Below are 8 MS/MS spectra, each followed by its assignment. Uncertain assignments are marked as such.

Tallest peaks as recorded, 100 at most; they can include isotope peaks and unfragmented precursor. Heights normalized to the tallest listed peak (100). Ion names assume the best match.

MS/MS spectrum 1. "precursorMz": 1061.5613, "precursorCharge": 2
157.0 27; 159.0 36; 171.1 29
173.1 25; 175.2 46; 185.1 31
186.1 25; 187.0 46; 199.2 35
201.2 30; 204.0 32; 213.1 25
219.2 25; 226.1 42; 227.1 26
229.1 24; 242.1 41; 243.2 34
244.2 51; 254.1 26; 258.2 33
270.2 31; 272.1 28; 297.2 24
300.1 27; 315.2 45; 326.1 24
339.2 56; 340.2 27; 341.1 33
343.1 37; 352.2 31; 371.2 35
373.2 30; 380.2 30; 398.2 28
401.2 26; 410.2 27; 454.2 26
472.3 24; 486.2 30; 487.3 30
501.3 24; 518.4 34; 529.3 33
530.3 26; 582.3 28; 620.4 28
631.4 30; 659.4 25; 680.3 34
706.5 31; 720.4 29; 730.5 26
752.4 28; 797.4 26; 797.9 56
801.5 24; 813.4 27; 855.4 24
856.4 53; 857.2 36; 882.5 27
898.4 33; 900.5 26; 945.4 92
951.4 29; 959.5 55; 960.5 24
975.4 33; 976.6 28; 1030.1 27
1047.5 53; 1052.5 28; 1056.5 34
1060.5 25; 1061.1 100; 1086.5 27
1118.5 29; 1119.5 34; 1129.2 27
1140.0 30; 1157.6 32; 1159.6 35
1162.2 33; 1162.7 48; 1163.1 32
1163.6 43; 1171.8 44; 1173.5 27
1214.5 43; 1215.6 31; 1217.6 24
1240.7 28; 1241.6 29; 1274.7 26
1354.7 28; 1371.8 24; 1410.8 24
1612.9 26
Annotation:
401.2 → y(4)-H2O
487.3 → b(4)-H2O
501.3 → y(5)-NH3
518.4 → y(5)
620.4 → b(5)
631.4 → y(6)
730.5 → y(7)
801.5 → y(8)
951.4 → b(8)
1052.5 → p-H2O²⁺
1171.8 → y(11)
1371.8 → y(13)
Possible identities: {"YVNKDMSIQELAVLVSGQK": 0.90}
Modified residues: none
Measured neutral mass: 2121.108 Da

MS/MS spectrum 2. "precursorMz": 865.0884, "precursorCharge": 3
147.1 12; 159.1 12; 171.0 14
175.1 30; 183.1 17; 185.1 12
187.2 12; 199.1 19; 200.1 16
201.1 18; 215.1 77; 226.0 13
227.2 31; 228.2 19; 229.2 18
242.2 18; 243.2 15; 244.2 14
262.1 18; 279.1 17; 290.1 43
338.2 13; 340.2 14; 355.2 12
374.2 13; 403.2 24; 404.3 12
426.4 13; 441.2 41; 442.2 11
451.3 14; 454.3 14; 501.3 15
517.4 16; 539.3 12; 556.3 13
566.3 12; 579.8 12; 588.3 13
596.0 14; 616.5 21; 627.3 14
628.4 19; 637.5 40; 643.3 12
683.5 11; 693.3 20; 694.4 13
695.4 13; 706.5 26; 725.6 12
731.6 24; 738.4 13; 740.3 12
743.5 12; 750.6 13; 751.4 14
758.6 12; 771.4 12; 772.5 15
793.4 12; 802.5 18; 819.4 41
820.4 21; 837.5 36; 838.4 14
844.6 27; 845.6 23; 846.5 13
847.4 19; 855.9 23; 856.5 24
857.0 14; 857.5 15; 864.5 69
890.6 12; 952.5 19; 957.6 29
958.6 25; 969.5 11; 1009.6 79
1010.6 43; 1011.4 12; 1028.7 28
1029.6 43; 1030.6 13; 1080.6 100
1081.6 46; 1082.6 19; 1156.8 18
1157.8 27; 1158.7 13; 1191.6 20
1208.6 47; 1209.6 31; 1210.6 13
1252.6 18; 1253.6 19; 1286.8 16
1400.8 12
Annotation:
159.1 → immonium W
175.1 → y(1)
262.1 → a(2)
290.1 → b(2)
338.2 → y(2)
403.2 → b(3)
451.3 → y(3)
579.8 → b(9)²⁺
637.5 → y(4)
693.3 → b(11)²⁺
750.6 → y(5)
819.4 → b(6)
820.4 → b(6) 13C
837.5 → y(6)
838.4 → y(6) 13C
952.5 → y(7)
1009.6 → y(8)
1010.6 → y(8) 13C
1029.6 → b(8)
1030.6 → b(8) 13C
1080.6 → y(9)
1081.6 → y(9) 13C
1208.6 → y(10)
1209.6 → y(10) 13C
Possible identities: {"C[Carbamidomethyl]EIC[Carbamidomethyl]KQPLENLQAGDSIWIYR": 0.99}
Modified residues: carbamidomethylation on C1 and carbamidomethylation on C4
Measured neutral mass: 2592.243 Da

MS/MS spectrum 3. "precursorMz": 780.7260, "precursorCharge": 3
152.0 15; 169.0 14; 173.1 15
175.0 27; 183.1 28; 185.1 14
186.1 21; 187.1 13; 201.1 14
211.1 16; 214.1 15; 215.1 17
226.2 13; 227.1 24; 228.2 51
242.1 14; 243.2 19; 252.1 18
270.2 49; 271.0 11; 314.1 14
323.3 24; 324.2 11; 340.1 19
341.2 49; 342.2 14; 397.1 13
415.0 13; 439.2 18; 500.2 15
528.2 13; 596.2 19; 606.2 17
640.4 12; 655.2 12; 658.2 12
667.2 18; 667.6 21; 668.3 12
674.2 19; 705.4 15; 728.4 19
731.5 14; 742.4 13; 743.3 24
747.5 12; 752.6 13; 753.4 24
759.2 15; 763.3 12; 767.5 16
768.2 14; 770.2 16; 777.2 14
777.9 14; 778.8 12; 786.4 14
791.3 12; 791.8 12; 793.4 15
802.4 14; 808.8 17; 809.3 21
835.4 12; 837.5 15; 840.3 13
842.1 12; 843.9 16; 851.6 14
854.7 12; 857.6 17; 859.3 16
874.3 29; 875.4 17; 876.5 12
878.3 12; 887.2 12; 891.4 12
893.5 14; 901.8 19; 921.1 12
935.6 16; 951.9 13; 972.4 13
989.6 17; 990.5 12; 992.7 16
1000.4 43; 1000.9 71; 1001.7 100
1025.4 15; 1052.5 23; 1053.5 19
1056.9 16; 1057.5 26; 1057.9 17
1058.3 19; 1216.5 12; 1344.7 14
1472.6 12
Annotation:
175.0 → y(1)
211.1 → b(2)-NH3
228.2 → b(2)
270.2 → b(5)²⁺
323.3 → b(3)-H2O
341.2 → b(3)
606.2 → y(5)
743.3 → y(6)
793.4 → y(13)²⁺
843.9 → y(14)²⁺
874.3 → y(7)
875.4 → y(7) 13C
951.9 → y(16)²⁺
1000.9 → y(17)²⁺
1057.5 → y(18)²⁺
1344.7 → y(11)
1472.6 → y(12)
Possible identities: {"VKLPTDTLQELLDMHAAC[Carbamidomethyl]ER": 0.99}
Modified residues: carbamidomethylation on C18
Measured neutral mass: 2339.156 Da

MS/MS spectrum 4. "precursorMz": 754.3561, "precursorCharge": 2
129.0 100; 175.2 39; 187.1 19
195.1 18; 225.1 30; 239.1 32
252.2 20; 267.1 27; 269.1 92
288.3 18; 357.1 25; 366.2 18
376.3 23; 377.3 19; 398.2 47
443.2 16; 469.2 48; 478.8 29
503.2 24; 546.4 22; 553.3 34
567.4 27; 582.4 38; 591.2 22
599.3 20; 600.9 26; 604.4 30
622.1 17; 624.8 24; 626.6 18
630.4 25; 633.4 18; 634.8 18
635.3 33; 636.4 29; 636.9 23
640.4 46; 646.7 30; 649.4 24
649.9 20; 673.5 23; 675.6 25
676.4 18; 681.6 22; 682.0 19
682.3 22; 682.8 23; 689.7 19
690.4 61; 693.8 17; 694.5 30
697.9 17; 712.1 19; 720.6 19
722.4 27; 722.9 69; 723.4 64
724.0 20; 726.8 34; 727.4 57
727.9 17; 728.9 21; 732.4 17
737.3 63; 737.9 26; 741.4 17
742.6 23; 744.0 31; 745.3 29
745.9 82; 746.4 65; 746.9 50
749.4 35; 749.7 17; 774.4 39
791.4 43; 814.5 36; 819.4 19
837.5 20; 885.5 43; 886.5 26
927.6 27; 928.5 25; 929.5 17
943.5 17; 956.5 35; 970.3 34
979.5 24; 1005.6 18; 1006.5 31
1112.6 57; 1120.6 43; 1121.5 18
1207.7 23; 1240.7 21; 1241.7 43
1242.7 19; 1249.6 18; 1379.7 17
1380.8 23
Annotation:
175.2 → y(1)
288.3 → y(2)
503.2 → b(4)
546.4 → y(4)
604.4 → b(5)
624.8 → y(10)²⁺
690.4 → y(11)²⁺
745.3 → p-H2O²⁺
1005.6 → y(8)
1120.6 → y(9)
1121.5 → y(9) 13C
1379.7 → y(11)
Possible identities: {"KMKDTDNEEEIR": 0.90}
Modified residues: none
Measured neutral mass: 1506.698 Da

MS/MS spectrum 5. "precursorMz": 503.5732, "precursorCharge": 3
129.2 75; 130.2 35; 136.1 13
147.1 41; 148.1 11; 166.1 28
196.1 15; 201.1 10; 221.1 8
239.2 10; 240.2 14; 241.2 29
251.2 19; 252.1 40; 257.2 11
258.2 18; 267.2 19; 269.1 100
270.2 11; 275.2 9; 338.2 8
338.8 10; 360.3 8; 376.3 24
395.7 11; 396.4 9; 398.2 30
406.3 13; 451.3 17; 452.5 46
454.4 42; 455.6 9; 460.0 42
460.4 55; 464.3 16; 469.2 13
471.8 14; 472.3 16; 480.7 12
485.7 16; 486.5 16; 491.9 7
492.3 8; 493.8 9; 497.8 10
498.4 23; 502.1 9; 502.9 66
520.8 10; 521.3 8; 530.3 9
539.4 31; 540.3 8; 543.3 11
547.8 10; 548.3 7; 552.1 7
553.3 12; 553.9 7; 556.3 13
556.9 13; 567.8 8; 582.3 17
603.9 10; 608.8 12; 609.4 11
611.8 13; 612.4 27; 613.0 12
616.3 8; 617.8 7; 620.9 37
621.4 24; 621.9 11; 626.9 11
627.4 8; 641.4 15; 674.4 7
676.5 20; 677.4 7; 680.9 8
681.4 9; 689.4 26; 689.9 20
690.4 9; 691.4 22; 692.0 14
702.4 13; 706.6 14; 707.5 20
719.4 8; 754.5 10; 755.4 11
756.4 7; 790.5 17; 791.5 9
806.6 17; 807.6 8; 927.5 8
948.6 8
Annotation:
129.2 → y(1)-H2O
147.1 → y(1)
241.2 → a(2)
269.1 → b(2)
360.3 → b(6)²⁺
395.7 → y(6)²⁺
460.0 → y(11)³⁺
464.3 → y(7)²⁺
497.8 → p-H2O³⁺
539.4 → b(9)²⁺
556.9 → y(9)²⁺
582.3 → b(5)
620.9 → y(10)²⁺
689.4 → y(11)²⁺
719.4 → b(6)
790.5 → y(6)
791.5 → y(6) 13C
927.5 → y(7)
Possible identities: {"MHQQGHSRDREK": 0.40, "MQHQGHSRDREK": 0.35}
The order of two neighbouring residues is in doubt.
Measured neutral mass: 1507.698 Da

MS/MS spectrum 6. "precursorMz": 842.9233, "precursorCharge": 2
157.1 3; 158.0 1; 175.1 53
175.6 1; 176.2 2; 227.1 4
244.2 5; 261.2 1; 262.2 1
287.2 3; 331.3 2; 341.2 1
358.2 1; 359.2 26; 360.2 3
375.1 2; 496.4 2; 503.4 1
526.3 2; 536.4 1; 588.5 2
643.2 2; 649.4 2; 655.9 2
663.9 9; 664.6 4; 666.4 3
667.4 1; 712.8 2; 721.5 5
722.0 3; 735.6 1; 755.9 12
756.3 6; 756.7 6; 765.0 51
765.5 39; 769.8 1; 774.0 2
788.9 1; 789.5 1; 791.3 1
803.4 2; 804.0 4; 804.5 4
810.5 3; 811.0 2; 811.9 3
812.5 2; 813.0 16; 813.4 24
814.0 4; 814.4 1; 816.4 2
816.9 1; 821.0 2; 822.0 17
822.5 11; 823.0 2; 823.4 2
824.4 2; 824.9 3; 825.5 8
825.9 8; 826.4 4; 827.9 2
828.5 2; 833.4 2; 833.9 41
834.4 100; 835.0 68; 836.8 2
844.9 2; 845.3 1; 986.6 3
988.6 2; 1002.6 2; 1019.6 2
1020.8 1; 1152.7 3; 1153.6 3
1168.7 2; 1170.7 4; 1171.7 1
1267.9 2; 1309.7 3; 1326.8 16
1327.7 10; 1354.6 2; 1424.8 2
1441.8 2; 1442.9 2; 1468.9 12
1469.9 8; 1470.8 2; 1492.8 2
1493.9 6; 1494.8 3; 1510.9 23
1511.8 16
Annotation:
157.1 → y(1)-H2O
175.1 → y(1)
227.1 → b(2)-NH3
244.2 → b(2)
359.2 → b(3)
360.2 → b(3) 13C
663.9 → y(11)²⁺
666.4 → b(6)
667.4 → b(6) 13C
721.5 → y(12)²⁺
755.9 → b(13)²⁺
833.9 → p-H2O²⁺
1002.6 → y(8)-NH3
1019.6 → y(8)
1020.8 → y(8) 13C
1309.7 → y(11)-NH3
1326.8 → y(11)
1327.7 → y(11) 13C
1441.8 → y(12)
1442.9 → y(12) 13C
1493.9 → b(13)-NH3
1494.8 → b(13)-NH3 13C
1510.9 → b(13)
1511.8 → b(13) 13C
Possible identities: {"SRDHGLPGYNAWRR": 0.99}
Modified residues: none
Measured neutral mass: 1683.832 Da

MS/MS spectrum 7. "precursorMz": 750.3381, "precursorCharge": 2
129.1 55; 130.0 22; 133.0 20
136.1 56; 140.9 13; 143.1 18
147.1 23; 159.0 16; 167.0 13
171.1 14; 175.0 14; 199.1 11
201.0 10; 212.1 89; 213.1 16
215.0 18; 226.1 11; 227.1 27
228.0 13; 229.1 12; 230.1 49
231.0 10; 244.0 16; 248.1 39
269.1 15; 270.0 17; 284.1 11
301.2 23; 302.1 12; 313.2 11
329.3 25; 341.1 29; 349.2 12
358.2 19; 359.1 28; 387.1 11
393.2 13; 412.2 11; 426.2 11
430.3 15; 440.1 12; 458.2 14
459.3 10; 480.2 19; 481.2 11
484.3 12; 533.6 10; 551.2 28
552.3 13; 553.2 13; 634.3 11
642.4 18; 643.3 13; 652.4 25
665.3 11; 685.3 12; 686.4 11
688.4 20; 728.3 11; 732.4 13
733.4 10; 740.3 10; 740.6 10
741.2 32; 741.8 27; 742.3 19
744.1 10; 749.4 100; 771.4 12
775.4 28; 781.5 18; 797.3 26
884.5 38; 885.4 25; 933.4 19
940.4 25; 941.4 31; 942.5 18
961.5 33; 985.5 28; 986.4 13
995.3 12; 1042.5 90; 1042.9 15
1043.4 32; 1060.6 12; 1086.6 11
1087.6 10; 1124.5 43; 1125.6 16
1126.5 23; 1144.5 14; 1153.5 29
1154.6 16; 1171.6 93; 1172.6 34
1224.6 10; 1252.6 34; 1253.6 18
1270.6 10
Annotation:
129.1 → y(1)-H2O
147.1 → y(1)
159.0 → b(2)
212.1 → b(3)-H2O
230.1 → b(3)
248.1 → y(2)
301.2 → a(4)
329.3 → b(4)
349.2 → y(3)
430.3 → a(5)
458.2 → b(5)
480.2 → y(4)
685.3 → b(8)-H2O
740.3 → y(6)
741.2 → p-H2O²⁺
797.3 → y(7)
884.5 → y(8)
885.4 → y(8) 13C
985.5 → y(9)
986.4 → y(9) 13C
1042.5 → y(10)
1171.6 → y(11)
1172.6 → y(11) 13C
1252.6 → b(13)
1270.6 → y(12)
Possible identities: {"GTAVEGTSGMEMTTK": 0.99}
Modified residues: none
Measured neutral mass: 1498.662 Da

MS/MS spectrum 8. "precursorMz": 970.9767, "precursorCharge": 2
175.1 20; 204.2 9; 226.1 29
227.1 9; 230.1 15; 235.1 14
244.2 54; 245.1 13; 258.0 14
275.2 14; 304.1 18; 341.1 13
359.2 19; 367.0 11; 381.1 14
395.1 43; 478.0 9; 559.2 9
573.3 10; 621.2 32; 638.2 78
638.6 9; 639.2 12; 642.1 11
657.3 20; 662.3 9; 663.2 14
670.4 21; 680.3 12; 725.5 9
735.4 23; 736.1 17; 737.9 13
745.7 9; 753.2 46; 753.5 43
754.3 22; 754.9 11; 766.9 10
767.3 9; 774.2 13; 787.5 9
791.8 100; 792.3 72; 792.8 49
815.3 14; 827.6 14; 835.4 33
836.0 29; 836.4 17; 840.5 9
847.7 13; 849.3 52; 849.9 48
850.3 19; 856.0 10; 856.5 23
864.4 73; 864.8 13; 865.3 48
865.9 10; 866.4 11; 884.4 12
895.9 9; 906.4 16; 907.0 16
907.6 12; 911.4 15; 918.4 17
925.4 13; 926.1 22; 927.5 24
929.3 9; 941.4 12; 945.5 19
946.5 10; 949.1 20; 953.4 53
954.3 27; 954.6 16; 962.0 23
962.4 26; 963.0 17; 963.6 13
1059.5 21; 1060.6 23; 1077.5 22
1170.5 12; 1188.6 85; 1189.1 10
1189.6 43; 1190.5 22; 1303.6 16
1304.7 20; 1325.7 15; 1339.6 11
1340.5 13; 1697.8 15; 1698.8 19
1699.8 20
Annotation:
226.1 → y(2)-H2O
230.1 → b(2)
244.2 → y(2)
341.1 → b(3)-H2O
359.2 → b(3)
381.1 → y(3)
621.2 → y(5)-NH3
638.2 → y(5)
735.4 → b(6)-H2O
753.2 → b(6)
767.3 → y(6)
791.8 → y(13)²⁺
849.3 → b(14)²⁺
856.5 → y(14)²⁺
864.4 → y(7)
945.5 → y(8)-H2O
946.5 → y(8)-H2O 13C
962.0 → p-H2O²⁺
1059.5 → b(9)-H2O
1077.5 → b(9)
1188.6 → y(10)
1303.6 → b(11)
1325.7 → y(11)
1697.8 → b(14)
1698.8 → b(14) 13C
Possible identities: {"TKEPC[Carbamidomethyl]HPKVPEPC[Carbamidomethyl]HPK": 0.99}
Modified residues: carbamidomethylation on C5 and carbamidomethylation on C13
Measured neutral mass: 1939.939 Da

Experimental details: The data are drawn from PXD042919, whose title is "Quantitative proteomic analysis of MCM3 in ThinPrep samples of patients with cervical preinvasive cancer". The sample originates from Homo sapiens. The peptides result from digestion with trypsin. MS2 resolution: low (0.5 m/z tolerance).